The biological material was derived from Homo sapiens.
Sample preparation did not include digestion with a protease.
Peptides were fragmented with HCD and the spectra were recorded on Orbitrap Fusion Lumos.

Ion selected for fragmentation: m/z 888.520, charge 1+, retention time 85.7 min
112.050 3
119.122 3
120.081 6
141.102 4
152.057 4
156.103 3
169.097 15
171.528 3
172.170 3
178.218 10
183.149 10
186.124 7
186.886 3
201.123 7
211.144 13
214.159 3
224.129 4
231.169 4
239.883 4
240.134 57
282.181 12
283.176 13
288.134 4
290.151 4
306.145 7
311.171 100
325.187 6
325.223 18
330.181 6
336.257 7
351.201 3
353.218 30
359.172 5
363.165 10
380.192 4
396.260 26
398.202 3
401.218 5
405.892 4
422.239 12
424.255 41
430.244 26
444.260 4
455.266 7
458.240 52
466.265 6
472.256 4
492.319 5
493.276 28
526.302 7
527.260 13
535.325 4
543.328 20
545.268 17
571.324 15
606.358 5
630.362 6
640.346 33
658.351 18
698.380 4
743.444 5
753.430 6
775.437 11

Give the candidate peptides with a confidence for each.
IPAAAFSLV, 99%

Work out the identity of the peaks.
231.169	y2
775.437	y8
211.144	b2
282.181	b3
353.218	b4
424.255	b5
571.324	b6
658.351	b7
640.346	b7-H2O
753.430	b8-H2O
183.149	a2
325.223	a4
396.260	a5
543.328	a6
630.362	a7
240.134	int PAA
288.134	int AFS-H2O
290.151	int AAF
306.145	int AFS
311.171	int PAAA
458.240	int PAAAF
545.268	int PAAAFS
120.081	immonium F

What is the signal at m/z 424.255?
The peak at m/z 424.255 comes from b5, that is, the first 5 residues (IPAAA), charge 1+.

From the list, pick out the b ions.
b2, b3, b4, b5, b6 and b7.

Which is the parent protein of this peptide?
Mitogen-activated protein kinase kinase kinase 14 (MAP3K14, Q99558), residues 894 to 902.

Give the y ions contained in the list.
y2 and y8.